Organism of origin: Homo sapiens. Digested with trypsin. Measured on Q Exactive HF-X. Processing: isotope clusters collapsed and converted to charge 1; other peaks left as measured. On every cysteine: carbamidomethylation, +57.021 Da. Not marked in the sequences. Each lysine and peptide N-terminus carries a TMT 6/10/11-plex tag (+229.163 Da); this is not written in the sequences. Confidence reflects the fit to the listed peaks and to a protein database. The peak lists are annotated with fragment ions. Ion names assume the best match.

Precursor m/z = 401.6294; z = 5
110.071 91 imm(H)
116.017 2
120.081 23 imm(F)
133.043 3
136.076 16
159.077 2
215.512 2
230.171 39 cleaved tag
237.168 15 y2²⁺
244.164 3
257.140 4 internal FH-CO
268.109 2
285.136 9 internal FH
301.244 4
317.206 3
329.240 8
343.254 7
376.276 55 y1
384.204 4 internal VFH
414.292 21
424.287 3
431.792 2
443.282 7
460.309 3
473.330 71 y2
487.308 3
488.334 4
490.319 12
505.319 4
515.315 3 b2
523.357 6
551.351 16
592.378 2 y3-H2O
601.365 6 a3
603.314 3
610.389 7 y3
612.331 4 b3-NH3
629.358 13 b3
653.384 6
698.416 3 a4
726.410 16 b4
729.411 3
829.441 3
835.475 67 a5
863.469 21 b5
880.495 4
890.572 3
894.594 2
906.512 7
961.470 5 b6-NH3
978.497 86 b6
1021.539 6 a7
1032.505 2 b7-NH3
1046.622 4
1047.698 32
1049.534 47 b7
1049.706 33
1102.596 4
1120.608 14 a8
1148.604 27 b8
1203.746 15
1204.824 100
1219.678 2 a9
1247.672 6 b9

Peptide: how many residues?
It has 13 residues.

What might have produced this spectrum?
{"RENPHDAVVFHPK": "99%"}